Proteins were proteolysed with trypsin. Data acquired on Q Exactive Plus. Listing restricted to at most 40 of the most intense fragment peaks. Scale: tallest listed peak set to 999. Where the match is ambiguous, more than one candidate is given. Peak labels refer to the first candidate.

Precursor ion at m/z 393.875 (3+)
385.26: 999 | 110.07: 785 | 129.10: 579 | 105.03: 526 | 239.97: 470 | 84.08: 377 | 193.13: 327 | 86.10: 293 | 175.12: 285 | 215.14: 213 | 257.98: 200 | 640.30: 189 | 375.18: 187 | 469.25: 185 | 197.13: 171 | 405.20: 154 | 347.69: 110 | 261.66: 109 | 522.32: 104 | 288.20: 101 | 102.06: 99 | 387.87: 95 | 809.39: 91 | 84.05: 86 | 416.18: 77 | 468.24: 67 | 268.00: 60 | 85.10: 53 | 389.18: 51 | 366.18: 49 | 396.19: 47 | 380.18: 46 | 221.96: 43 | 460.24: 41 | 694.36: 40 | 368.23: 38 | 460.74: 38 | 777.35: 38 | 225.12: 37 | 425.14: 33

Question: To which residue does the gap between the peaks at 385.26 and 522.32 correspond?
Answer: With a residue mass of 137.06, histidine (H) matches the gap of 137.06.

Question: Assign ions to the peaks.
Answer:
m/z 84.05: immonium E-18
m/z 84.08: immonium K-17
m/z 86.10: immonium L/I
m/z 102.06: a1
m/z 110.07: immonium H
m/z 175.12: y1
m/z 193.13: y3^2+
m/z 215.14: a2
m/z 225.12: b2-18
m/z 261.66: y4^2+
m/z 288.20: y2
m/z 347.69: y6^2+
m/z 368.23: y3-17
m/z 385.26: y3
m/z 387.87: prec-18^3+
m/z 389.18: b7-18^2+
m/z 396.19: y7-18^2+
m/z 405.20: y7^2+
m/z 416.18: internal KDGD
m/z 425.14: internal DGDH
m/z 460.24: y8-18^2+
m/z 460.74: y8-17^2+
m/z 468.24: b4-18
m/z 469.25: y8^2+
m/z 522.32: y4
m/z 640.30: b6-18
m/z 694.36: y6
m/z 777.35: b7-18
m/z 809.39: y7

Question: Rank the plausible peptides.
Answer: ELKDGDHPLR 0.99

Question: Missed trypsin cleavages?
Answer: 1 left uncut: after K3.

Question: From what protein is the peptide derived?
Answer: Eukaryotic translation initiation factor NCBP (NCBP, Q9FK59), residues 37 to 46.